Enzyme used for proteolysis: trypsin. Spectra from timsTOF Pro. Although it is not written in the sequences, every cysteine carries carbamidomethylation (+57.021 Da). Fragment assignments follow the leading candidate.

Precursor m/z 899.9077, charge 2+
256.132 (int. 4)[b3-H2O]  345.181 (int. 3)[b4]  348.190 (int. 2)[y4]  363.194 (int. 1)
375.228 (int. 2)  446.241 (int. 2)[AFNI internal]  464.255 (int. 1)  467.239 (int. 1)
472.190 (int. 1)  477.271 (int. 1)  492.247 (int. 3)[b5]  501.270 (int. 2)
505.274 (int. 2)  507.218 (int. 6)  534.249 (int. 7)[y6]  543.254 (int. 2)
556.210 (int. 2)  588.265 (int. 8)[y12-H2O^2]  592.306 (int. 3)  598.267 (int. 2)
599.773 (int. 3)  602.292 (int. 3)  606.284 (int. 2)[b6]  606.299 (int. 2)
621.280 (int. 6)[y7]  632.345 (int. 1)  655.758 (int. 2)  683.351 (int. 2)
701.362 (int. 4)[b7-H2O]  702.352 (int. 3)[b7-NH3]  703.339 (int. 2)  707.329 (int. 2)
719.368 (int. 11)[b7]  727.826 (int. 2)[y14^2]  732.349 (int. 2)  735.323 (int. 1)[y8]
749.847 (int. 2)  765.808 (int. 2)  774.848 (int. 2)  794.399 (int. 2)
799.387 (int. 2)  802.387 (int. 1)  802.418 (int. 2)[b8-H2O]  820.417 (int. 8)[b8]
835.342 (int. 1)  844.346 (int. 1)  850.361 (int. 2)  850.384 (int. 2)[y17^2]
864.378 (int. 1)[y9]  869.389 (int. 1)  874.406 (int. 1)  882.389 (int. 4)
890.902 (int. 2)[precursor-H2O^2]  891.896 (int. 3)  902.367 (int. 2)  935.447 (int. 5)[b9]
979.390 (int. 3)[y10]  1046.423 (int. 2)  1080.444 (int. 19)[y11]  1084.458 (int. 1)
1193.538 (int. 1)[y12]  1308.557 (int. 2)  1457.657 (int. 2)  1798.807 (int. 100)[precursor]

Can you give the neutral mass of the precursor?
Using (m/z − 1.00728) × 2, the mass is 1797.801 Da.

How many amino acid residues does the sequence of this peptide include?
18 amino acid residues.

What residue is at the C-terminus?
Lysine (K).

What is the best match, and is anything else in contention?
VSSAFNITDENSGESGGK, 99%

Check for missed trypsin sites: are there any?
It has none.

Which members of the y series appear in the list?
y4, y6, y7, y8, y9, y10, y11, y12, y14 and y17.

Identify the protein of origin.
Intermembrane lipid transfer protein VPS13 (VPS13, Q07878), residues 1340 to 1357.